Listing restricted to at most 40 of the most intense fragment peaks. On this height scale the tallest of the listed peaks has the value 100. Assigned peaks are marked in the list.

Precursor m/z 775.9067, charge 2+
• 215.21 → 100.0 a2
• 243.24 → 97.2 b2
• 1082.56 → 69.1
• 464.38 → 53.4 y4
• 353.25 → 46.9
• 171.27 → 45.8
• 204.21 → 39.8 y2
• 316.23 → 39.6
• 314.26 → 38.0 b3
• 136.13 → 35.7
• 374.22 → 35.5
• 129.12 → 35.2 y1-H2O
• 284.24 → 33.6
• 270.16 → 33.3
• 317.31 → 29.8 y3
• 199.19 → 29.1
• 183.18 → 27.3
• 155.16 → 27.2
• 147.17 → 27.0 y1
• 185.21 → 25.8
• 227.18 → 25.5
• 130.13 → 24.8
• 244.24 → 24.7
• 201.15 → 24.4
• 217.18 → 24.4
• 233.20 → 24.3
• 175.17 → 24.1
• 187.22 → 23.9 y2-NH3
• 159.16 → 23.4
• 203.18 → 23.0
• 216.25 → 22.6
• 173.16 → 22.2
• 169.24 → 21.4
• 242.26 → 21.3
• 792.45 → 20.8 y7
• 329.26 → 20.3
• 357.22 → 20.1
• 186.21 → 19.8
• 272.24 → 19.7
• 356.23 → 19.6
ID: LEATDASATNIFLGK
Confidence in the match: secure, 99%
Mods: none
Chemical formula: C68H111N17O24
Explained intensity: 35%
Backbone bonds with an ion: 7 of 14
Protein match: Signal recognition particle receptor subunit beta (410469, A0A7M7R4R9)
Location: 187-201
Taxon: Apis mellifera
Observed mass: 1549.799 Da
Cleavage: one end was not made by the enzyme
Stretches of unproven order: L1-E2, T4-A8, T9-I11

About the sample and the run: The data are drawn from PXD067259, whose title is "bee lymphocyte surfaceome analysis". The sample was taken from Apis mellifera. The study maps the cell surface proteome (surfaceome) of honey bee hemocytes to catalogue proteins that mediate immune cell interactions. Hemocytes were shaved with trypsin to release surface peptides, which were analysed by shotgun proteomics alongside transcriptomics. The sample: material: hemocytes; extract: cell-surface tryptic shaving peptides. The protease used was trypsin. The fragmentation method was HCD, and the measurements were made on Orbitrap Exploris 240. Expect fragment mass errors of up to 0.5 m/z.